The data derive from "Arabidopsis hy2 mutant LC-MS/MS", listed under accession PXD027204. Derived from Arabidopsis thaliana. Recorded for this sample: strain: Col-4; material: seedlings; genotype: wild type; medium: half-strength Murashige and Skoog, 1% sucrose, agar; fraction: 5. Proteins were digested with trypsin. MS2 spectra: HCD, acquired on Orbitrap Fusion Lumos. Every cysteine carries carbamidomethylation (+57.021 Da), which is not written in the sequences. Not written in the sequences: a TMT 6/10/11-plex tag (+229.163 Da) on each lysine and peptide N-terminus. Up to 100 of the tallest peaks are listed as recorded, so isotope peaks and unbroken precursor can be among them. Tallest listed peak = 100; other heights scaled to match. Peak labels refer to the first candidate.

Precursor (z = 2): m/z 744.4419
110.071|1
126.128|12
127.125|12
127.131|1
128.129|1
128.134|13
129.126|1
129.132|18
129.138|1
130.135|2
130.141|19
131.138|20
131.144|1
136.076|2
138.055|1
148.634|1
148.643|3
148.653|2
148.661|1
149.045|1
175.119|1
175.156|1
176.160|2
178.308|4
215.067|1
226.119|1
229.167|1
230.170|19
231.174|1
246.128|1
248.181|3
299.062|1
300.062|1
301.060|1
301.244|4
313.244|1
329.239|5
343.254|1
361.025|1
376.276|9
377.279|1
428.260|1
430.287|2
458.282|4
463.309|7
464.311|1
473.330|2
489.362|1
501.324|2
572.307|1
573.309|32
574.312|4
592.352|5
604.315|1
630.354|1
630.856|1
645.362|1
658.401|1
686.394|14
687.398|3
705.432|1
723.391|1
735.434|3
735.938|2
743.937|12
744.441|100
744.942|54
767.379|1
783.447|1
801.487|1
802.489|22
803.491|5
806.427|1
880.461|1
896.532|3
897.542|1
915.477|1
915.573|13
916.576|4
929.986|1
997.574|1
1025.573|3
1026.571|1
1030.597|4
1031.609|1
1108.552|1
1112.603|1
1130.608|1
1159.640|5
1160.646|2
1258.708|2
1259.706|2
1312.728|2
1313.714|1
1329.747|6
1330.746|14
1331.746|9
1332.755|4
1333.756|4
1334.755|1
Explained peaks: 126.128: reporter, 127.125: reporter, 127.131: reporter, 128.129: reporter, 128.134: reporter, 129.126: reporter, 129.132: reporter, 129.138: reporter, 130.135: reporter, 130.141: reporter, 131.138: reporter, 131.144: reporter, 230.170: cleaved tag, 231.174: cleaved tag M+1, 301.244: a1, 329.239: b1, 376.276: y1, 377.279: y1 M+1, 430.287: a2, 458.282: b2, 463.309: y2, 464.311: y2 M+1, 573.309: b3, 574.312: b3 M+1, 592.352: y3, 658.401: a4, 686.394: b4, 687.398: b4 M+1, 705.432: y4, 735.434: p-H2O++, 735.938: p-H2O++ M+1, 744.441: p++, 744.942: p++ M+1, 783.447: b5, 802.489: y5, 803.491: y5 M+1, 896.532: b6, 897.542: b6 M+1, 915.573: y6, 916.576: y6 M+1, 997.574: a7, 1025.573: b7, 1026.571: b7 M+1, 1030.597: y7, 1031.609: y7 M+1, 1112.603: b8, 1159.640: y8, 1160.646: y8 M+1
Top candidate: VEDLPIESK [high]
Formula: C61[13C]8H116N12[15N]2O21 | Calculated mass: 1486.8649 Da | Precursor error: +2.9 ppm | Bonds covered: 8 of 8 | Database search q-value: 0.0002 | Precursor neutral mass: 1486.869 Da